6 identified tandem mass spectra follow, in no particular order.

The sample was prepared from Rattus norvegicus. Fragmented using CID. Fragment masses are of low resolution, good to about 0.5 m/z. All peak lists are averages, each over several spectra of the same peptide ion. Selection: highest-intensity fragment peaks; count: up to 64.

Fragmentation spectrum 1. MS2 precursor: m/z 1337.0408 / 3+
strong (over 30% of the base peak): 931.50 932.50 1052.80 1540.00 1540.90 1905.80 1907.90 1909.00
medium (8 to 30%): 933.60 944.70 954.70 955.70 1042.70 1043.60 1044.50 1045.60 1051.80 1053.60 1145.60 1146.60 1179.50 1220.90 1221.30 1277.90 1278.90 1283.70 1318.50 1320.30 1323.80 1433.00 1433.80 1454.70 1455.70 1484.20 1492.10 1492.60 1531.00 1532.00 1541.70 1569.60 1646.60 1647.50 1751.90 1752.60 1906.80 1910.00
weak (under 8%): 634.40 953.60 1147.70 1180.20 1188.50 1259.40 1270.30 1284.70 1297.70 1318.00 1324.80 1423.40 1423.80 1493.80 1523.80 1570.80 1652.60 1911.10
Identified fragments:
* 634.40 = y6
* 931.50 = y9
* 1044.50 = y10
* 1145.60 = y11
* 1454.70 = y14
* 1569.60 = y15
* 1907.90 = y18
* 954.70 = y18++
* 1052.80 = y20++
* 1179.50 = y23++
* 1259.40 = y24++
* 1423.40 = y27++
* 1492.10 = y28++
* 1646.60 = y31++
* 1751.90 = y33++
* 1492.60 = b13
* 1652.60 = b14
* 1905.80 = b17
* 953.60 = b17++
* 1051.80 = b19++
* 1277.90 = b23++
* 1433.00 = b26++
* 1540.00 = b28++
* 1323.80 = y13-H2O
* 1042.70 = b19-H2O++
* 1220.90 = b22++ or y35+++
* 932.50 = y9 isotope
* 1045.60 = y10 isotope
* 1146.60 = y11 isotope
* 1324.80 = y13-H2O isotope
* 1455.70 = y14 isotope
* 1906.80 = b17 isotope
* 1909.00 = y18 isotope
Leading candidate: YWGTPIPIVHC(cam)PAC(cam)GPVPVPLQDLPVTLPSITSLTGR - fairly confident, 90%
Modified residues: carbamidomethylation on C11 and carbamidomethylation on C14
Formula: C184H290N46O50S2
Backbone bonds with an ion: 14 of 36

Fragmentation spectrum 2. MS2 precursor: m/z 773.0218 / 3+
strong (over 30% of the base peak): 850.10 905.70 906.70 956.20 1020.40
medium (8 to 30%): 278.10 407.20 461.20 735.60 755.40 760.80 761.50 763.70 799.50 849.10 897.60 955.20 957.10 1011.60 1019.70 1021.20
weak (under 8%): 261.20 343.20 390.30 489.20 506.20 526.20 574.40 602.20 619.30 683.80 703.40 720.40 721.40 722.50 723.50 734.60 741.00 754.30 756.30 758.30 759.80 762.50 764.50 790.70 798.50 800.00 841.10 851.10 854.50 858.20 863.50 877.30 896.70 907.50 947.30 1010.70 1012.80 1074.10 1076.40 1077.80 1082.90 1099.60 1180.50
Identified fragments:
* 683.80 = y13++
* 735.60 = y14++
* 799.50 = y15++
* 850.10 = y16++
* 906.70 = y17++
* 956.20 = y18++
* 1020.40 = y19++
* 278.10 = b2
* 407.20 = b3
* 506.20 = b4
* 619.30 = b5
* 720.40 = b6
* 897.60 = y17-H2O++
* 1011.60 = y19-H2O++
* 489.20 = b4-NH3
Leading candidate: YNEVLTQCCTESDKAACLTPK - fairly confident, 90%
Modified residues: none
Formula: C96H157N25O35S3
Backbone bonds with an ion: 7 of 20

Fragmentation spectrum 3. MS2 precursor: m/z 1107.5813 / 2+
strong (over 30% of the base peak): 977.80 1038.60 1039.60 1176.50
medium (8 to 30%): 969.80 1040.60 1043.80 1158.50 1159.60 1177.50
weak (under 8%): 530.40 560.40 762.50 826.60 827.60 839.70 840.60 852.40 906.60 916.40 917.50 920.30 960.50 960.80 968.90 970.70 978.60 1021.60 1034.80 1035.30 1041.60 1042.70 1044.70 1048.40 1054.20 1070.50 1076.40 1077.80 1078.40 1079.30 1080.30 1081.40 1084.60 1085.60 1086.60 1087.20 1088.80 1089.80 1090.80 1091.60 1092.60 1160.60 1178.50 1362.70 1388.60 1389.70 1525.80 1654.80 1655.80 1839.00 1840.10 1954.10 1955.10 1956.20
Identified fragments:
* 560.40 = y6
* 852.40 = y8
* 1176.50 = y11
* 1388.60 = y13
* 969.80 = y18++
* 530.40 = b4
* 826.60 = b7
* 1038.60 = b9
* 1362.70 = b12
* 1525.80 = b13
* 1654.80 = b14
* 1839.00 = b16
* 1954.10 = b17
* 977.80 = b17++
* 1158.50 = y11-H2O
* 906.60 = b8-NH3
* 1021.60 = b9-NH3
* 827.60 = b7 isotope
* 1039.60 = b9 isotope
* 1159.60 = y11-H2O isotope
* 1177.50 = y11 isotope
* 1389.70 = y13 isotope
* 1655.80 = b14 isotope
* 1840.10 = b16 isotope
* 1955.10 = b17 isotope
Leading candidate: YLPRPAKPDPNLYEALDGGK - confident, 99%
Modified residues: none
Formula: C101H156N26O30
Backbone bonds with an ion: 9 of 19

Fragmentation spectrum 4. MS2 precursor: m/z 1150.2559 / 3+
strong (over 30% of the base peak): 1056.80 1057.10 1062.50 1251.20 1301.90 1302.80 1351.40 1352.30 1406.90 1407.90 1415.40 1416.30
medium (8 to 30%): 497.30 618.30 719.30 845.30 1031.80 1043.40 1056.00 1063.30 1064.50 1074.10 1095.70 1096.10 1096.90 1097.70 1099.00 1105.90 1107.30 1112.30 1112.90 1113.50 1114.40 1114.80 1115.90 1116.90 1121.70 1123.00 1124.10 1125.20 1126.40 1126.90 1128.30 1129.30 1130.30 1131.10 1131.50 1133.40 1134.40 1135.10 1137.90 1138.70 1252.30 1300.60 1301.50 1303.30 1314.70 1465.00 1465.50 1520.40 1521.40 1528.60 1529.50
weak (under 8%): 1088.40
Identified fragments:
* 1031.80 = y9
* 1088.40 = y10
* 1300.60 = y12
* 1096.10 = y29+++
* 618.30 = b5
* 845.30 = b7
Leading candidate: YVQQVQVTCFDELEICIHPDGVIPTITFLK - fairly confident, 90%
Modified residues: none
Formula: C158H246N36O46S2
Backbone bonds with an ion: 6 of 29

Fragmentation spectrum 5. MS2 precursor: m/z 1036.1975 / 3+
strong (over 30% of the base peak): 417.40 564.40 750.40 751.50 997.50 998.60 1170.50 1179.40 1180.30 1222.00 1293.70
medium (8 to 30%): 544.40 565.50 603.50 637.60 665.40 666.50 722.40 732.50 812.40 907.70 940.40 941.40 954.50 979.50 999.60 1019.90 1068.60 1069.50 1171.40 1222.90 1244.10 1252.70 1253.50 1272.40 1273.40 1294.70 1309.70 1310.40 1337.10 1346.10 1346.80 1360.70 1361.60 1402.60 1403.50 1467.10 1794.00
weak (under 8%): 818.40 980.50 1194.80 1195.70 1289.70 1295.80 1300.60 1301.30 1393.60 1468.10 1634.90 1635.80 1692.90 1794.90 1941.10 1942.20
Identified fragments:
* 417.40 = y3
* 564.40 = y4
* 665.40 = y5
* 812.40 = y6
* 940.40 = y7
* 997.50 = y8
* 1068.60 = y9
* 907.70 = y16++
* 1179.40 = y21++
* 1252.70 = y22++
* 603.50 = b6
* 750.40 = b7
* 1194.80 = b11
* 1293.70 = b12
* 1634.90 = b15
* 818.40 = b15++
* 1019.90 = b19++
* 1222.00 = b23++
* 1272.40 = b24++
* 1346.10 = b25++
* 1402.60 = b26++
* 1467.10 = b27++
* 979.50 = y8-H2O
* 732.50 = b7-H2O
* 954.50 = b18-H2O++
* 722.40 = a7
* 1244.10 = y22-NH3++ or y22-H2O++
* 565.50 = y4 isotope
* 666.50 = y5 isotope
* 751.50 = b7 isotope
* 941.40 = y7 isotope
* 998.60 = y8 isotope
* 1069.50 = y9 isotope
* 1195.70 = b11 isotope
* 1294.70 = b12 isotope
* 1635.80 = b15 isotope
Leading candidate: YIGGVLFPPSYVPMIFSGLAGQM(ox)TFIER - fairly confident, 90%
Modified residues: oxidation on M23
Formula: C147H220N32O38S2
Backbone bonds with an ion: 14 of 27

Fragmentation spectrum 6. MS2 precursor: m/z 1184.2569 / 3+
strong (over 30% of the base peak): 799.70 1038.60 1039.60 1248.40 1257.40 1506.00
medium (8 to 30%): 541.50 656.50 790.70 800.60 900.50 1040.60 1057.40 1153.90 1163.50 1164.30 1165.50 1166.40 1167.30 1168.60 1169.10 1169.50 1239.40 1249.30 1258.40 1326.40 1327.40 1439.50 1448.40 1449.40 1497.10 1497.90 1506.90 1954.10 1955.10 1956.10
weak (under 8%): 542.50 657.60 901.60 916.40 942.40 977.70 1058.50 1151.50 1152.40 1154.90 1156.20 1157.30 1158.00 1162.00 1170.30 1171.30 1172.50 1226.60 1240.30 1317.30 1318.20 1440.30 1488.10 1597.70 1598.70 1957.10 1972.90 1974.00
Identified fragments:
* 541.50 = y4
* 656.50 = y5
* 900.50 = y7
* 1169.50 = y10
* 1226.60 = y11
* 1597.70 = y15
* 799.70 = y15++
* 1257.40 = y23++
* 1038.60 = b9
* 1954.10 = b17
* 977.70 = b17++
* 1163.50 = b21++
* 1326.40 = b25++
* 1448.40 = b27++
* 1506.00 = b28++
* 1248.40 = y23-H2O++
* 1317.30 = b25-H2O++
* 1439.50 = b27-H2O++
* 1497.10 = b28-H2O++ or b28-NH3++
* 542.50 = y4 isotope
* 657.60 = y5 isotope
* 901.60 = y7 isotope
* 1039.60 = b9 isotope
* 1170.30 = y10 isotope
* 1598.70 = y15 isotope
* 1955.10 = b17 isotope
Leading candidate: YLPRPAKPDPNLYEALDGGKEGPGDEDDPLRR - fairly confident, 90%
Modified residues: none
Formula: C155H240N44O52
Backbone bonds with an ion: 7 of 31